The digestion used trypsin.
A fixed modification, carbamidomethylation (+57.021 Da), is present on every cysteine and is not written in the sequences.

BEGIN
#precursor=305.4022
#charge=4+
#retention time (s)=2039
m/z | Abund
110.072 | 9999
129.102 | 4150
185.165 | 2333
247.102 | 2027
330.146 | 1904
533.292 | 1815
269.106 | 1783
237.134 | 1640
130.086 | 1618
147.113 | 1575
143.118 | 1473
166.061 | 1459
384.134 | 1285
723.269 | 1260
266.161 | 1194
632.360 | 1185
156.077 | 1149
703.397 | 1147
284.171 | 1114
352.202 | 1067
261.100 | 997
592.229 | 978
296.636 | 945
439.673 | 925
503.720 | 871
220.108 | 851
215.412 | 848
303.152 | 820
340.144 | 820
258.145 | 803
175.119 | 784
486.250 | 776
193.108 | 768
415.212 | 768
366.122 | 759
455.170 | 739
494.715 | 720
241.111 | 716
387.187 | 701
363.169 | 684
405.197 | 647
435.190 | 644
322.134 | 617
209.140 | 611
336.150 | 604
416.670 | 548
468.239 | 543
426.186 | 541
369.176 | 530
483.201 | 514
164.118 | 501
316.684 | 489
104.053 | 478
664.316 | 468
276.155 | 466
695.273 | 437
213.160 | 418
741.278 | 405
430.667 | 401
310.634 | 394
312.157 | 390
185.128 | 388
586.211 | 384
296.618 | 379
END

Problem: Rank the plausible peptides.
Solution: LVHMDHAMHK
Reliability: near certain

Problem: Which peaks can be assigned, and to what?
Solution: y1 = 147.113, y2 = 284.171, y3 = 415.212, y4 = 486.250, y5(2+) = 312.157, y7(2+) = 435.190, y8(2+) = 503.720, y8(3+) = 336.150, y9(3+) = 369.176, b2 = 213.160, y1-18 = 129.102, y1-17 = 130.086, y2-18 = 266.161, y4-18 = 468.239, y7-18(2+) = 426.186, y8-18(2+) = 494.715, a2 = 185.165, internal-HAM = 340.144, internal-HMD = 384.134, internal-MDHA = 455.170, internal-VHMD = 483.201, imm. M = 104.053, imm. H = 110.072

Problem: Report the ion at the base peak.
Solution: The peak at m/z 110.072 is assigned to imm. H, which represents the immonium ion of histidine.

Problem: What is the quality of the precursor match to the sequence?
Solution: The calculated m/z is 305.4022, so the error is -0.1 ppm.

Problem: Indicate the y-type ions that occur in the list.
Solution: y1, y2, y3, y4, y5, y7, y8 and y9.